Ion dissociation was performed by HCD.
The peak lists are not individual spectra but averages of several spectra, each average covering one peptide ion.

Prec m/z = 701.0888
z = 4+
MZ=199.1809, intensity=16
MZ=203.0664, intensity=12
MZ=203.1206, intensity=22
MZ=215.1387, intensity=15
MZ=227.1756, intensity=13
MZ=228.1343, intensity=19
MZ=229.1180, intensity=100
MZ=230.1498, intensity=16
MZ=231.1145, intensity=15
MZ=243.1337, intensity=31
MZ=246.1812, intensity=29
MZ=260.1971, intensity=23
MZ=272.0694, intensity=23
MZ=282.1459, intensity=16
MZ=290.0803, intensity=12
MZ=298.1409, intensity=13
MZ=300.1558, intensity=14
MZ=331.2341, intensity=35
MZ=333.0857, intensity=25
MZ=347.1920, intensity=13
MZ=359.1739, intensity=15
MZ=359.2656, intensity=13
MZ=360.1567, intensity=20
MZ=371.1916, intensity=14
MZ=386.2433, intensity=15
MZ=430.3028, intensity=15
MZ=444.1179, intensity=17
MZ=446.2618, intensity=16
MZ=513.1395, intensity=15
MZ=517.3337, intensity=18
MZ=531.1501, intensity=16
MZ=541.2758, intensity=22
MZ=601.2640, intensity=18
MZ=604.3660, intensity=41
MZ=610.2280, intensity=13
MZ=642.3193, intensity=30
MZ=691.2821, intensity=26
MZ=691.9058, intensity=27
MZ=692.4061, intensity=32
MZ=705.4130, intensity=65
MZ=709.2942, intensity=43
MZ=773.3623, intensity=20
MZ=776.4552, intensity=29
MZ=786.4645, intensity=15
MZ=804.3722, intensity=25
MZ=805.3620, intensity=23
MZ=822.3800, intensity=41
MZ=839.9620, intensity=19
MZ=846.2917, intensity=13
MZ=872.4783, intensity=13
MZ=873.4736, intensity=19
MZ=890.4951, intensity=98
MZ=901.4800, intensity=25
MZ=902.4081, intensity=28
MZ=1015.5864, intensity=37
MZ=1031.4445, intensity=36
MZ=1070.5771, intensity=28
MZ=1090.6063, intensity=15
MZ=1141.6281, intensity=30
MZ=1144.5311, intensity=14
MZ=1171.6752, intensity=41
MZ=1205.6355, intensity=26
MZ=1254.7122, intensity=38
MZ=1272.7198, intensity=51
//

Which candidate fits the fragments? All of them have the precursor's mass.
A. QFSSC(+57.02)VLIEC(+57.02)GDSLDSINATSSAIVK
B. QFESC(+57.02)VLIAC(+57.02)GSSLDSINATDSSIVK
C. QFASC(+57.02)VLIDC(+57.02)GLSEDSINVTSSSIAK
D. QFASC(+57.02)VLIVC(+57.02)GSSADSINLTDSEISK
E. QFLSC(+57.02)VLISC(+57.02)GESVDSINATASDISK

QFSSC(+57.02)VLIEC(+57.02)GDSLDSINATSSAIVK, labeled A.

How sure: high
Ion assignments: 246.18 is y2, 333.09 is internal-C(+57.02)GD, 359.27 is y3, 430.30 is y4, 517.33 is y5, 604.37 is y6, 610.23 is b5, 691.28 is b6-H2O, 705.41 is y7, 709.29 is b6, 776.46 is y8, 804.37 is b7-H2O, 805.36 is b7-H2O isotope, 822.38 is b7, 872.48 is y9-H2O, 873.47 is y9-NH3, 890.50 is y9, 1090.61 is y11, 1205.64 is y12